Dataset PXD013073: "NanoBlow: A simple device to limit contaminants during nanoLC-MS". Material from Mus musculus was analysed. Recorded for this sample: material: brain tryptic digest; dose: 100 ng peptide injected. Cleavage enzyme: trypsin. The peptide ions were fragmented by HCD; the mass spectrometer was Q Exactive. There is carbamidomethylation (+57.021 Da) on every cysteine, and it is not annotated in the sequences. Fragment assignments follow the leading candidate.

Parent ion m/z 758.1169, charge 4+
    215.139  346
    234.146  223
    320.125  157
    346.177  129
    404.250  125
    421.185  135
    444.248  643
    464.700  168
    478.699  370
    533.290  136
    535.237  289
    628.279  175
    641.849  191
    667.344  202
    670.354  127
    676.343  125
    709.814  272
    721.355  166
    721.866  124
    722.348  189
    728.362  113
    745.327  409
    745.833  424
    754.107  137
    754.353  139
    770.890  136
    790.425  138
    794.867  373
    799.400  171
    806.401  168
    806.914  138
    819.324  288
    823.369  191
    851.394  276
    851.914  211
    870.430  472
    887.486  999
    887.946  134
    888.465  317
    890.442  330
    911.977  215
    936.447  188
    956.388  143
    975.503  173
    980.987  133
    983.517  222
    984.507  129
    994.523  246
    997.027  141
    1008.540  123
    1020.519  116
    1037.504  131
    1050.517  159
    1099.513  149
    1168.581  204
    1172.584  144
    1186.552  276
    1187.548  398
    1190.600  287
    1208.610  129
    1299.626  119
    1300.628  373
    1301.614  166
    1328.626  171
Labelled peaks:
234.15 y2
404.25 y4
533.29 y5
670.35 y6
799.40 y7
870.43 y8
983.52 y9
1168.58 y11
1328.63 y12
721.36 y13^2+
770.89 y14^2+
806.40 y15^2+
887.95 y16^2+
980.99 y17^2+
1300.63 y23^2+
819.32 b8
956.39 b9
478.70 b9^2+
535.24 b10^2+
628.28 b11^2+
709.81 b12^2+
745.33 b13^2+
794.87 b14^2+
851.39 b15^2+
421.19 internal WYA
745.83 b13^2+ isotope
Peptide: KGDESAACHLWYAVLCGQLAEHEGISK (99%)
Formula: C131H201N37O42S2
Monoisotopic mass: 3028.4171 Da
Bond coverage: 17 of 26
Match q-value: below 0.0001